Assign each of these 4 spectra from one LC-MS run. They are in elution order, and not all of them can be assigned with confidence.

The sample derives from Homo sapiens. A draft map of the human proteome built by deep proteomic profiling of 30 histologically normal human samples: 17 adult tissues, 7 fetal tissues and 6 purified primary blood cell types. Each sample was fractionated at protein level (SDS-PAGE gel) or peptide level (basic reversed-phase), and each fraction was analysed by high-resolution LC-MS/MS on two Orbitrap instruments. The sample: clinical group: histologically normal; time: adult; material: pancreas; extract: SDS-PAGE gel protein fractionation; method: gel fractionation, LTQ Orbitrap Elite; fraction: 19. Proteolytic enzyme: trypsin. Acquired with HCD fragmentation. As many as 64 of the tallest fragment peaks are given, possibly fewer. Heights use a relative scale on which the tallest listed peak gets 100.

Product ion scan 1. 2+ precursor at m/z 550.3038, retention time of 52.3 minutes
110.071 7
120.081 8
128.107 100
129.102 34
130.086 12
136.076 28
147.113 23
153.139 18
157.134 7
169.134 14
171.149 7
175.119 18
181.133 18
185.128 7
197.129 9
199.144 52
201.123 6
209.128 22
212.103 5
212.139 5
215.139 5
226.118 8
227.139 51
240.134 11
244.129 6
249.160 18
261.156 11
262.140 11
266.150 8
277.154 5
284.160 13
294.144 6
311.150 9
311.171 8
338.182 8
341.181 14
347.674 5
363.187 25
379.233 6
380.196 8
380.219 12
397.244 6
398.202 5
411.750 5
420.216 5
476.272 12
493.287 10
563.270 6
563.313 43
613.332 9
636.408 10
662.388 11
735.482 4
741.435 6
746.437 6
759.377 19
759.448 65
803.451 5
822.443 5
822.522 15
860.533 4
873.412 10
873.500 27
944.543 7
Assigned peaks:
147.113: y1 +K
262.140: y2 +D
363.187: y3 +T
476.272: y4 +L
380.219: y7^2 +PVS
227.139: b2 +(ac)-LA
341.181: b3 +N
129.102: y1-H2O
130.086: y1-NH3
244.129: y2-H2O
209.128: b2-H2O
128.107: a1
199.144: a2
169.134: PV-CO internal
197.129: PV internal
201.123: SL internal
212.103: NP internal
215.139: LT internal
266.150: PVS-H2O internal
284.160: PVS internal
311.171: NPV internal
397.244: PVSL internal
398.202: NPVS internal
Best match: (ac)-LANPVSLTDK 0.99
Modifications: acetylation on the N-terminus | Observed mass: 1098.593 Da | Residues the ladder does not order: L1-A2, P4-S6

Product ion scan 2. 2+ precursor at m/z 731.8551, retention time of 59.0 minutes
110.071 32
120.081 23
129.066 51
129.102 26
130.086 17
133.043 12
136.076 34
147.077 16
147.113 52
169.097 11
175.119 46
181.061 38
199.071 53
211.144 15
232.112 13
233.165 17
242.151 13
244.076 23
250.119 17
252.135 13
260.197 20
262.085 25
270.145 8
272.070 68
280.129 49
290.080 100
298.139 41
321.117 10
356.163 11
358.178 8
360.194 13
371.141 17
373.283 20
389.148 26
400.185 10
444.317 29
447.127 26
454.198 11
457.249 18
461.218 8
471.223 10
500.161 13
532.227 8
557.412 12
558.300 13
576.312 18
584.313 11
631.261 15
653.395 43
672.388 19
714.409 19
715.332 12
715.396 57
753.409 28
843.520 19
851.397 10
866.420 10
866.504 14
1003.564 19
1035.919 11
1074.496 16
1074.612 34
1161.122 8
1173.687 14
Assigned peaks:
147.113: y1 +K
260.197: y2 +I
373.283: y3 +L
444.317: y4 +A
557.412: y5 +I
290.080: b2 +(ac)-SC(cam)
389.148: b3 +V
129.102: y1-H2O
130.086: y1-NH3
272.070: b2-H2O
371.141: b3-H2O
262.085: a2
400.185: GNDI internal
447.127: C(cam)GND internal
133.043: C(cam) immonium
Best match: (ac)-SC(cam)VAC(cam)GNDIALIK 0.99
Modifications: acetylation on the N-terminus, carbamidomethylation on C2 and carbamidomethylation on C5 | Observed mass: 1461.696 Da | Residues the ladder does not order: S1-C2, A4-D8

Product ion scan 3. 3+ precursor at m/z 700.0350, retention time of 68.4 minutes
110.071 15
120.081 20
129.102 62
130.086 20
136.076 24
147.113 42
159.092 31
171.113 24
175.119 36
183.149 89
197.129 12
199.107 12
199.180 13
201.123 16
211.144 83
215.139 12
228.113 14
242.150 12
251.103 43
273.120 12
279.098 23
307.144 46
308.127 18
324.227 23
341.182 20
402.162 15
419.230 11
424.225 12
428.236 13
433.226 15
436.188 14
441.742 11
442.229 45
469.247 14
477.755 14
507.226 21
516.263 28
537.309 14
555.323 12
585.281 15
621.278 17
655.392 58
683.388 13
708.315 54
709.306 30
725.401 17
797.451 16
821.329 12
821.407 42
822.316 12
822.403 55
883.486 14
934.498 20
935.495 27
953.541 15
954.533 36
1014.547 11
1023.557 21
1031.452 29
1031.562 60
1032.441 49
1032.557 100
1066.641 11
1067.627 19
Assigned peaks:
147.113: y1 +K
307.144: y2 +C(cam)
436.188: y3 +E
507.226: y4 +A
621.278: y5 +N
516.263: y9^2
199.107: b2 +TP
442.229: b4 +DK
555.323: b5 +L
477.755: b9^2
129.102: y1-H2O
130.086: y1-NH3
424.225: b4-H2O
537.309: b5-H2O
433.226: b8-H2O^2
171.113: a2
Best match: TPDKLQQ(deam)AALPLLSNAEC(cam)K 0.35; TPDKLQQAALPLLSNAEC(cam)K via the M+1 peak 0.30; TPDKLQ(deam)QAALPLLSNAEC(cam)K 0.20; TPDKLQQAALPLLSN(deam)AEC(cam)K 0.10
Observed mass: 2097.083 Da

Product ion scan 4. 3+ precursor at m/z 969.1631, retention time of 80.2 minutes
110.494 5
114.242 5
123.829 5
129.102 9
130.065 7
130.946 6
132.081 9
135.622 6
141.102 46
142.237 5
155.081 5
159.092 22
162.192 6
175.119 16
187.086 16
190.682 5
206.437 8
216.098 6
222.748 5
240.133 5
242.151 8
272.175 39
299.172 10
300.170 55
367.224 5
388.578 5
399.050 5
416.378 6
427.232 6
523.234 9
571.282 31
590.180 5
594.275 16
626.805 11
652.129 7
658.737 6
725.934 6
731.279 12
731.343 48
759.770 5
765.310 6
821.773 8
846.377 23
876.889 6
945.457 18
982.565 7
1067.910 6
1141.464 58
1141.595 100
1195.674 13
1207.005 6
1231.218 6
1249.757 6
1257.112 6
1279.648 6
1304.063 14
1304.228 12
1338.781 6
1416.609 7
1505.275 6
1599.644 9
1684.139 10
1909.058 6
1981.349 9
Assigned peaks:
175.119: y1 +R
523.234: y4 +TC(cam)S
594.275: y5 +A
731.343: y6 +H
571.282: y10^2
300.170: b2 +LW
626.805: y11-NH3^2
272.175: a2
299.172: QGL internal
427.232: LQQG internal
159.092: W immonium
Best match: LWTN(deam)GPIADKLQQGLQPVVDHATC(cam)SR 0.35; LWTNGPIADKLQQGLQPVVDHATC(cam)SR via the M+1 peak 0.15
The 1 Da shift has two readings: isotope or deamidation.
Observed mass: 2904.467 Da